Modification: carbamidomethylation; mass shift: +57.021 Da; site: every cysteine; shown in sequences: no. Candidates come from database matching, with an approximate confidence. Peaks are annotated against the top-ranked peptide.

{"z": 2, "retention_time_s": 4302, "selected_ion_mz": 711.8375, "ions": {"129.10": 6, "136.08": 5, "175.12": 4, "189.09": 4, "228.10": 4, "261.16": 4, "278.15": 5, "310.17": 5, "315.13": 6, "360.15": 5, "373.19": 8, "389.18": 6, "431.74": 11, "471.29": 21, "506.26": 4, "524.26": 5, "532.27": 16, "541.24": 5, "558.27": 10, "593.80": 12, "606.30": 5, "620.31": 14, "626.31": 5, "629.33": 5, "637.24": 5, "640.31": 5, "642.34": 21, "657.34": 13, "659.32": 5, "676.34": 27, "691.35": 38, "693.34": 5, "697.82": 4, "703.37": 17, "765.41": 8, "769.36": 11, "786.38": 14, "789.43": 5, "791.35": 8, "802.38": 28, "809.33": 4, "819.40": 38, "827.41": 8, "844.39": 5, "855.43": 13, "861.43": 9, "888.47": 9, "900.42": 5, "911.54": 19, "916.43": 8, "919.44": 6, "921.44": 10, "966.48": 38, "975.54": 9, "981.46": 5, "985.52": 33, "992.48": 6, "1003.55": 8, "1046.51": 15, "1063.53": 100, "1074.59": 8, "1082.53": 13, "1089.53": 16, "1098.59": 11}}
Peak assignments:
278.15,y(2) +MK
506.26,y(4) +VE
620.31,y(5) +N
691.35,y(6) +A
819.40,y(7) +Q
966.48,y(8) +F
1063.53,y(9) +P
532.27,y(9)^2+
189.09,b(2) +TS
360.15,b(4) +GN
129.10,y(1)-H2O
389.18,y(3)-H2O
802.38,y(7)-NH3
1046.51,y(9)-NH3
228.10,b(3)-H2O
373.19,PFQ internal
558.27,PFQAN internal
657.34,PFQANV internal
Putative IDs:
  TSGNPFQANVEMK, probability 0.99
Elemental formula: C60H95N17O21S
Calculated monoisotopic mass: 1421.6609 Da
Mass error: -0.3 ppm
Bonds covered: 8 of 12
Taxon: Toxoplasma gondii
Measured neutral mass: 1421.660 Da
Peptide ends: one end was not made by the enzyme

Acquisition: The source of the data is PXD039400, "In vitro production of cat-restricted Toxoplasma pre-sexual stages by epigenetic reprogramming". The study's record names Homo sapiens and Toxoplasma gondii RH. Experimental condition: strain: RH AP2XII-1 mAID / AP2XI-2 mAID; material: infected human foreskin fibroblast cells; genotype: AP2XII-1 and AP2XI-2 conditional double knockdown (auxin-inducible degron); treatment: indole-3-acetic acid (AP2 depletion); time: 48 h; medium: DMEM with 10% fetal bovine serum. Proteins were digested with trypsin. Run on Q Exactive HF.